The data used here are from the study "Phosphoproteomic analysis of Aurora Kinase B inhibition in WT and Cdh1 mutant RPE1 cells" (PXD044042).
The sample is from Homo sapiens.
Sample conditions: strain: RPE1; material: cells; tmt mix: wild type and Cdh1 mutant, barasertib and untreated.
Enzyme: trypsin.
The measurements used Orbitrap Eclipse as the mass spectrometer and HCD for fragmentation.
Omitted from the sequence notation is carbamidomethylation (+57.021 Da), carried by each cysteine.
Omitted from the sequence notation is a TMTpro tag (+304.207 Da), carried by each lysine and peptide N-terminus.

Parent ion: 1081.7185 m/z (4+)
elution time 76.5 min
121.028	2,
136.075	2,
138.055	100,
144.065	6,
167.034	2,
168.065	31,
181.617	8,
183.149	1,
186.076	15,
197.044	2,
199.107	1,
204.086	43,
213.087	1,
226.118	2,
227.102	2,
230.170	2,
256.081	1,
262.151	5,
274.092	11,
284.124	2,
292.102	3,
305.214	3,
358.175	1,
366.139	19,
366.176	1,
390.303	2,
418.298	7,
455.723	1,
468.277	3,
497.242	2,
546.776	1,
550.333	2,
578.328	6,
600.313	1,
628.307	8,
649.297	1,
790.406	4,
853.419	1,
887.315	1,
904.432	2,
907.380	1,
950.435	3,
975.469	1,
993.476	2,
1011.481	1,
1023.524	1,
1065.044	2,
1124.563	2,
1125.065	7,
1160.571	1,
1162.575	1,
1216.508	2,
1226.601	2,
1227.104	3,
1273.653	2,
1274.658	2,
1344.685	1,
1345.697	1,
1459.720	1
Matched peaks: nothing assigned
Call: none found
Precursor neutral mass: 4322.845 Da